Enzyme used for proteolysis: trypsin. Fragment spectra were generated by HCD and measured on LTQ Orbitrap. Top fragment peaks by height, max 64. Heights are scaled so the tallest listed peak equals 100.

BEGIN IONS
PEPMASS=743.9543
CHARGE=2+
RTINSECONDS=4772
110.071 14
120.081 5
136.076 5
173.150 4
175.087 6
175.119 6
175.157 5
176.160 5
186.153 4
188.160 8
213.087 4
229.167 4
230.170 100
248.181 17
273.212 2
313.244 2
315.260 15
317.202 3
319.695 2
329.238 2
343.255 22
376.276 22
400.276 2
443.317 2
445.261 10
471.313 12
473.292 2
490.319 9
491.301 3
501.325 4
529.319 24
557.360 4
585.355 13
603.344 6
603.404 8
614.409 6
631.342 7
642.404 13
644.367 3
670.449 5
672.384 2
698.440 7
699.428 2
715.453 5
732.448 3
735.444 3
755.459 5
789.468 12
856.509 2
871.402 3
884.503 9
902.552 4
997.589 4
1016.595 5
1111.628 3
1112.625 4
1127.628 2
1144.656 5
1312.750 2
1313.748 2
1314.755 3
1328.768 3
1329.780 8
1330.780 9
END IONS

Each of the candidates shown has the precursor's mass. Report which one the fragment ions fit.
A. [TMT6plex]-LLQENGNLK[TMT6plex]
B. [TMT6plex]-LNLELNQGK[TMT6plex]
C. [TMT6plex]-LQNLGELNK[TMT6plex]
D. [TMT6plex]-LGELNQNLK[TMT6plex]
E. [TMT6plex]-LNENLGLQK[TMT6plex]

C

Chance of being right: 99%
Peak labels:
- 230.17: tag ion
- 376.28: y1
- 343.26: b1
- 315.26: a1
- 585.36: b3
- 789.47: y5
- 471.31: b2
- 490.32: y2
- 884.50: b6
- 603.40: y3
- 698.44: b4
- 1144.66: y8
- 1016.60: y7
- 670.45: a4
- 755.46: b5
- 557.36: a3
- 997.59: b7
- 902.55: y6
- 735.44: prec-NH3++
- 1111.63: b8
- 732.45: y4
- 856.51: a6
- 473.29: y2-NH3
- 1127.63: y8-NH3
- 443.32: a2